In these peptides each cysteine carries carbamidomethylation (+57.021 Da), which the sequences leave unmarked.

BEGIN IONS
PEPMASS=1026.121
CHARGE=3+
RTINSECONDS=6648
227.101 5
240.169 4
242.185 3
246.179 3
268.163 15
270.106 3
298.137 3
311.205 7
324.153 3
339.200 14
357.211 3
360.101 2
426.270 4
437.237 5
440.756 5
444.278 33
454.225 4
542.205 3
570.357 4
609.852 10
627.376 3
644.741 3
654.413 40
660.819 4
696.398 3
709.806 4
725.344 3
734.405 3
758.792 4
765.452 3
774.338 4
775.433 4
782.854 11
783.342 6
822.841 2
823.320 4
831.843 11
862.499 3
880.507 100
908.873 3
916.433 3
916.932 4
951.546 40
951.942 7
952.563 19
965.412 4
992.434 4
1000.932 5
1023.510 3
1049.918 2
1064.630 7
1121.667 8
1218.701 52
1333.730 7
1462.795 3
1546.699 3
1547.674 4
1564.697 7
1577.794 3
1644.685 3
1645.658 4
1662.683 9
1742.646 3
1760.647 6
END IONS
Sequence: AELKKGS[+79.9663]S[+79.9663]EES[+79.9663]LDEDPGLAPEPLPTVK 98%
Formula: C123H205N30O55P3
Calculated mass: 3075.3379 Da
Cleavages seen: 11 of 26
Precursor neutral mass: 3075.341 Da
Peaks accounted for: 880.507 y8; 1218.701 y12; 654.413 y6; 951.546 y9; 444.278 y4; 268.163 PGL internal; 339.200 PGLA internal; 609.852 y12²⁺; 1064.630 y10; 1333.730 y13; 1760.647 b15-H3PO4; 437.237 PEPL internal; 227.101 PE internal; 440.756 y8²⁺; 992.434 b9-H3PO4; 823.320 b14-H3PO4²⁺; 426.270 y4-H2O; 570.357 b5; 758.792 b13-H3PO4²⁺; 765.452 y7-H2O; 242.185 LK internal; 246.179 y2; 644.741 b11-H3PO4²⁺; 1577.794 y15; 627.376 b6; 862.499 y8-H2O; 324.153 PEP internal; 270.106 DPG internal; 298.137 APE internal; 696.398 b7-H3PO4; 360.101 DED internal; 1049.918 b19-H3PO4²⁺

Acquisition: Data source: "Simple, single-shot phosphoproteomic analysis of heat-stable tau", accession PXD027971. Species listed for the study: Macaca mulatta and Rattus norvegicus. Experimental condition: material: dorsolateral prefrontal cortex; time: 15.5 years of age; age group: young; extract: heat-stable fraction, TiO2 phosphopeptide enrichment. enzyme=trypsin. Note that the instrument was Q Exactive.